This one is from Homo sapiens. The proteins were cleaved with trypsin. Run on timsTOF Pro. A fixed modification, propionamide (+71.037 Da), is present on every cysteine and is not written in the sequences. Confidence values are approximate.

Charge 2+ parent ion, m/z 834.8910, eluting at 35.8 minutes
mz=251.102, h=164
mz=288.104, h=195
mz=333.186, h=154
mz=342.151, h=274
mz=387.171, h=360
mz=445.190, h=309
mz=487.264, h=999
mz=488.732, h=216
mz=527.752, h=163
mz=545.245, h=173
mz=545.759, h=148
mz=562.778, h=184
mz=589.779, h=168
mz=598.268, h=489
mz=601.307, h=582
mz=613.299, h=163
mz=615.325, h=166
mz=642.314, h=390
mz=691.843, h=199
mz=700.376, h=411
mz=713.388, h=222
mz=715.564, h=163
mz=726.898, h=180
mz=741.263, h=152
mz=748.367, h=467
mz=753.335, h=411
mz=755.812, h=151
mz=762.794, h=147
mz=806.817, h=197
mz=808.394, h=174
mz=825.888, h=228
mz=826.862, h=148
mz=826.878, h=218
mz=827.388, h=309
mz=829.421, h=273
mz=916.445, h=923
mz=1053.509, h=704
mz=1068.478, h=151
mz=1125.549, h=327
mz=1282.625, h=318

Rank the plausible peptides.
[Acetyl]-MNVGTAHSEVNPNTR (99%)

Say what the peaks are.
288.10 b2, 387.17 b3, 487.26 y4, 545.25 b5, 562.78 y10²⁺, 598.27 b6-H2O, 601.31 y5, 613.30 y11²⁺, 700.38 y6, 748.37 y14²⁺, 753.34 b7, 825.89 parent-H2O²⁺, 829.42 y7, 916.45 y8, 1053.51 y9, 1068.48 b10, 1282.63 y12

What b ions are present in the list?
b2, b3, b5, b7 and b10.

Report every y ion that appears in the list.
y4, y5, y6, y7, y8, y9, y10, y11, y12 and y14.